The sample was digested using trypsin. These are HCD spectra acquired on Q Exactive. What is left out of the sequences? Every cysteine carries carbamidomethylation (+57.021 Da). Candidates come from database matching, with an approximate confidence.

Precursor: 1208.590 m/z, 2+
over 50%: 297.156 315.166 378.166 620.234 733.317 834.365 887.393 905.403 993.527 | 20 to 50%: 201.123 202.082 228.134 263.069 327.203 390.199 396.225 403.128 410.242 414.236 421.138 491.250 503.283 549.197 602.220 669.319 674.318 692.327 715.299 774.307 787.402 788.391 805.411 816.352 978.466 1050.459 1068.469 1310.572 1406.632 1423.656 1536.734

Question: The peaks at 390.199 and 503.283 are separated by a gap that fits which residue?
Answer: Observed 113.084, residue mass 113.084, matched to leucine or isoleucine (L/I).

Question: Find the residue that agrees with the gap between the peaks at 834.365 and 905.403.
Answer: It works out to 71.038, which fits alanine (A) (residue mass 71.037).

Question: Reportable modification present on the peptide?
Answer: Yes. To report: oxidation on M2.

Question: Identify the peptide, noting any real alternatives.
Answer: DM(ox)SAQALTAYNQLLDYVINSLG, 99%

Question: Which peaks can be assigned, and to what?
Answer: 201.123 -> internal SL; 202.082 -> internal NS; 228.134 -> internal IN; 263.069 -> b2; 297.156 -> internal INS-H2O; 315.166 -> internal INS; 327.203 -> internal VIN; 378.166 -> internal DYV; 390.199 -> y4; 403.128 -> b4-H2O; 414.236 -> internal QALT; 421.138 -> b4; 491.250 -> internal LDYV; 503.283 -> y5; 549.197 -> b5; 602.220 -> b6-H2O; 620.234 -> b6; 669.319 -> b7-CH4SO; 733.317 -> b7; 816.352 -> b8-H2O; 834.365 -> b8; 887.393 -> b9-H2O; 905.403 -> b9; 993.527 -> y9; 1050.459 -> b10-H2O; 1068.469 -> b10; 1310.572 -> b12; 1406.632 -> b13-NH3; 1423.656 -> b13; 1536.734 -> b14

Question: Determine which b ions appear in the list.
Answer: b2, b4, b5, b6, b7, b8, b9, b10, b12, b13 and b14.